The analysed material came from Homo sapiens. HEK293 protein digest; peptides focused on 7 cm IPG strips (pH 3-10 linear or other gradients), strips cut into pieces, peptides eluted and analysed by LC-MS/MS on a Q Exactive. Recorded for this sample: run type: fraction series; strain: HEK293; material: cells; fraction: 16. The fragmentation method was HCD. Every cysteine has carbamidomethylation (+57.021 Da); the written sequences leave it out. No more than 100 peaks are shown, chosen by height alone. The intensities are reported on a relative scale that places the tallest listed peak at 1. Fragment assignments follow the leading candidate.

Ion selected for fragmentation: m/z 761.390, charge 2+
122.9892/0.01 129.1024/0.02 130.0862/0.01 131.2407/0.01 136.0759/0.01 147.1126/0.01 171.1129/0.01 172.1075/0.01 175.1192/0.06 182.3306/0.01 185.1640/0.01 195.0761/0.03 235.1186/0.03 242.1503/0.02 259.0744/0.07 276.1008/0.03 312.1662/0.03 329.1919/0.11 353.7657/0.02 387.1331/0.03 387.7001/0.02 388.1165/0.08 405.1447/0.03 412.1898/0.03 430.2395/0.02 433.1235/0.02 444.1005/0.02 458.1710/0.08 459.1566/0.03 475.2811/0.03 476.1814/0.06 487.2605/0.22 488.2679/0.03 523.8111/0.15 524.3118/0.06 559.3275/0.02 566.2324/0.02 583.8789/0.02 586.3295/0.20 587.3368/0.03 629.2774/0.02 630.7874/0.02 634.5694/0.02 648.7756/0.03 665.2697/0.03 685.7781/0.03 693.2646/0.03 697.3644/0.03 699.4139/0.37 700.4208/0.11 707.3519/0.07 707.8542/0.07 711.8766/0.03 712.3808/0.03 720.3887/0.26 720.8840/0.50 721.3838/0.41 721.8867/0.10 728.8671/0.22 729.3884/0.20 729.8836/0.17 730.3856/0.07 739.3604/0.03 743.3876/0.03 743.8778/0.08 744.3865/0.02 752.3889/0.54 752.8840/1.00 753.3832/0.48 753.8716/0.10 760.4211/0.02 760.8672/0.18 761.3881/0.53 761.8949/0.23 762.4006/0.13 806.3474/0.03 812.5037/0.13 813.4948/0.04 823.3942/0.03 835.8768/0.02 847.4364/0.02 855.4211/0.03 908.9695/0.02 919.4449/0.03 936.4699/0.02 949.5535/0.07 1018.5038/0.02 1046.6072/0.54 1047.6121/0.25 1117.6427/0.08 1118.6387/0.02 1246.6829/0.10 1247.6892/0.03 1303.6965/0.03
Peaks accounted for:
175.12 y1
235.12 int(PH)
259.07 b2-NH3
276.10 b2
312.17 y3-NH3
329.19 y3
387.13 b3-H2O
388.12 b3-NH3
405.14 b3
412.19 b7²⁺
430.24 y4
458.17 b4-H2O
459.16 b4-NH3
475.28 y9²⁺
476.18 b4
487.26 y5
488.27 y5 13C
523.81 y10²⁺
524.31 y10²⁺ 13C
559.33 y11²⁺
586.33 y6
587.34 y6 13C
693.26 b6-NH3
697.36 y13²⁺
699.41 y7
700.42 y7 13C
752.39 precursor-H2O²⁺
752.88 precursor-NH3²⁺
753.38 precursor-NH3²⁺ 13C
806.35 b7-NH3
812.50 y8
936.47 b8
949.55 y9
1018.50 b9-NH3
1046.61 y10
1047.61 y10 13C
1117.64 y11
1118.64 y11 13C
1246.68 y12
1247.69 y12 13C
Likeliest peptide: QM(+15.99)EAPHIIVGTPGR (90%)
Modified residues: oxidation on M2 | Molecular formula: C65H108N20O20S | Cleavages seen: 12 of 13